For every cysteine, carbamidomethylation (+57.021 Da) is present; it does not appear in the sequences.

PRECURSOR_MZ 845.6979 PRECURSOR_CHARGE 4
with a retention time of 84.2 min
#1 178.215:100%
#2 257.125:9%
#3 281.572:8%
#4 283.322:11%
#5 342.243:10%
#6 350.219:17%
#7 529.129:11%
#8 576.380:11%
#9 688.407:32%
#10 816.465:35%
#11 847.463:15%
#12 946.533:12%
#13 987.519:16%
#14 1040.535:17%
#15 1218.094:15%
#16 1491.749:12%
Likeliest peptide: LVHILNMVTGTIHTYPVTEDESLQSLK[GG]AR (low, 60%)
Peak identities:
#1 178.215:100% unassigned
#2 257.125:9% unassigned
#3 281.572:8% unassigned
#4 283.322:11% unassigned
#5 342.243:10% unassigned
#6 350.219:17% b3+
#7 529.129:11% unassigned
#8 576.380:11% b5+
#9 688.407:32% y5+
#10 816.465:35% y6+
#11 847.463:15% b15++
#12 946.533:12% unassigned
#13 987.519:16% b18-NH3++
#14 1040.535:17% unassigned
#15 1218.094:15% unassigned
#16 1491.749:12% unassigned

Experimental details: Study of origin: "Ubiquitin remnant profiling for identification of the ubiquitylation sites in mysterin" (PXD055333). Sample from Homo sapiens. Sample conditions: strain: HEK293T; material: cells; genotype: mysterin ATPase mutant (K2426A/K2775A) overexpression; extract: K-ε-GG ubiquitin remnant peptide enrichment. enzyme=trypsin. Precursors were fragmented using HCD; instrument: Orbitrap Fusion Lumos.